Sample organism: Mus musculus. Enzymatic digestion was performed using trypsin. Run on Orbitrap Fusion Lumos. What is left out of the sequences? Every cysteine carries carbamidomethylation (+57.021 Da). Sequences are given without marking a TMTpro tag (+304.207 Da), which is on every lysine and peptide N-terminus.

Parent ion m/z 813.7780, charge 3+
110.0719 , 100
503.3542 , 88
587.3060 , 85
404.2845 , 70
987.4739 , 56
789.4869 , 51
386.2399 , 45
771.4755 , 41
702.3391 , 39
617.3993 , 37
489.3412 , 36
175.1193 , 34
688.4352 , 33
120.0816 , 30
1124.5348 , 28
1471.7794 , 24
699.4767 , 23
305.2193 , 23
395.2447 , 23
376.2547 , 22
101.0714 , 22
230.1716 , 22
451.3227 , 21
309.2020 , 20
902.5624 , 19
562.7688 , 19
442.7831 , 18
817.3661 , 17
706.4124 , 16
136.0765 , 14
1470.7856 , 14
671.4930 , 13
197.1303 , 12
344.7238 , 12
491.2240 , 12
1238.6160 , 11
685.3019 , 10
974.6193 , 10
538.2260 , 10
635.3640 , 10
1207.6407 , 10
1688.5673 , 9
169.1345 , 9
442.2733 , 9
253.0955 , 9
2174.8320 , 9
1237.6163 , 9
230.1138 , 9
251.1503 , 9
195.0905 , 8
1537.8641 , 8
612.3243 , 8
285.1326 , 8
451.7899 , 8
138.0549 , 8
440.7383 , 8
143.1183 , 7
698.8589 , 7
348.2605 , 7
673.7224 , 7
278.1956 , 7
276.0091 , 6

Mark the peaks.
175.1193 [y1 +R] | 587.3060 [y4 +HFQ] | 702.3391 [y5 +D] | 817.3661 [y6 +D] | 987.4739 [y8 +GI] | 1124.5348 [y9 +H] | 562.7688 [y9²⁺] | 1237.6163 [y10 +L] | 376.2547 [b1 +A] | 489.3412 [b2 +L] | 617.3993 [b3 +Q] | 688.4352 [b4 +A] | 789.4869 [b5 +T] | 902.5624 [b6 +L] | 685.3019 [y5-NH3] | 771.4755 [b5-H2O] | 348.2605 [a1] | 195.0905 [int. HG] | 230.1138 [int. TQ] | 251.1503 [int. LH] | 253.0955 [int. DH] | 101.0714 [immonium Q] | 110.0719 [immonium H] | 120.0816 [immonium F] | 305.2193 [intact tag] | 1238.6160 [y10+i]

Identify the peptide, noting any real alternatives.
ALQATLATQLHGIDDHFQR [confident]

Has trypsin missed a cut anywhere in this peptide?
The peptide contains none.

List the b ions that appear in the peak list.
b1, b2, b3, b4, b5 and b6.

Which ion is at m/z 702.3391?
You are looking at y5 at m/z 702.3391, which corresponds to the last 5 residues (DHFQR), charge 1+.

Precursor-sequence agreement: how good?
Referenced to the computed m/z of 813.7736, the error is +5.4 ppm.